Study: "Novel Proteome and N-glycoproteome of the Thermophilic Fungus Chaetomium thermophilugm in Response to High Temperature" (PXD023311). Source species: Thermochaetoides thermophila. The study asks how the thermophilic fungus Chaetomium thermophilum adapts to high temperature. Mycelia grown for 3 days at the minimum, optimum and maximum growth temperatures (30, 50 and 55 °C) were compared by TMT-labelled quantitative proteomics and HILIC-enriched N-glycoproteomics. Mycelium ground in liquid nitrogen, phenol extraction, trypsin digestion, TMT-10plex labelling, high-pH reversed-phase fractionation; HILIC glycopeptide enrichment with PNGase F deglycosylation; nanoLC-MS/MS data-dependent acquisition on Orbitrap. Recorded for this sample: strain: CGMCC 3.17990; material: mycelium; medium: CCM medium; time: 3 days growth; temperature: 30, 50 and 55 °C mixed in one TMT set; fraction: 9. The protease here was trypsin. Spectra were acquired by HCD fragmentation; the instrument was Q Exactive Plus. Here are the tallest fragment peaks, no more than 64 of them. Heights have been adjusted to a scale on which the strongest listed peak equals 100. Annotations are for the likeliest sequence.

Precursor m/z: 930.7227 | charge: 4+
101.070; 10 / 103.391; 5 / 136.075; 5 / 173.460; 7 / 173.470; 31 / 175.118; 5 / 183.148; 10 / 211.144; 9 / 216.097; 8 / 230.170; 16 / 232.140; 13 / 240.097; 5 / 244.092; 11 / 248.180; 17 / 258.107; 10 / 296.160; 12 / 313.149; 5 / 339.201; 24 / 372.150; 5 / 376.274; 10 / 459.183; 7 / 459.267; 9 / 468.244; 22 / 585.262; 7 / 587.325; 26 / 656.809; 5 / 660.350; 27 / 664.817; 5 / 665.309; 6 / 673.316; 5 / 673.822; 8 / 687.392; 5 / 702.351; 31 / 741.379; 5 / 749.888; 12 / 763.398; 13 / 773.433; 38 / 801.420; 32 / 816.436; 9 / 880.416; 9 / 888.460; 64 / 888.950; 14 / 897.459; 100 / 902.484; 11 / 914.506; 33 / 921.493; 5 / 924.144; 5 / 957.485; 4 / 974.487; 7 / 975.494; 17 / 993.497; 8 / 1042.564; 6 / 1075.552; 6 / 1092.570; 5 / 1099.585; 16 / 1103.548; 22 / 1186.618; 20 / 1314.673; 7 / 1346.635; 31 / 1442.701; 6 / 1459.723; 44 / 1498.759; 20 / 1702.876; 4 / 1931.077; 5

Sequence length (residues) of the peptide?
Length: 32 residues.

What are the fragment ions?
175.118  y1
232.140  y2
459.267  y4
587.325  y5
702.351  y6
801.420  y7
914.506  y8
1042.564  y9
1099.585  y10
1186.618  y11
1314.673  y12
1498.759  y14
749.888  y14²⁺
897.459  y17²⁺
660.350  b4
773.433  b5
888.460  b6
975.494  b7
1103.548  b8
1346.635  b10
1459.723  b11
888.950  y17-NH3²⁺
957.485  b7-H2O
1442.701  b11-NH3
1075.552  a8
183.148  internal LP-CO
211.144  internal LP
216.097  internal QS
240.097  internal QE-H2O
244.092  internal QD
258.107  internal QE
296.160  internal PPT
313.149  internal PSQ
339.201  internal PIQ
372.150  internal QQD
459.183  internal DSQQ
468.244  internal PIQE
585.262  internal PSQSGQ
101.070  imm(Q)
230.170  tag ion

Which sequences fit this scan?
  (+229.16)-SQSQLDSQQDLPIQEPPTPSQSGQLVDQNIGR (near certain, 99%)

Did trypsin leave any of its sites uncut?
No, none.

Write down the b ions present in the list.
b4, b5, b6, b7, b8, b10 and b11.

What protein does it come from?
non-specific serine/threonine protein kinase (CTHT_0073340, G0SHT9, Chaetomium thermophilum), residues 871 to 902.

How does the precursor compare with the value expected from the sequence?
Expected m/z 930.7223; deviation +0.4 ppm.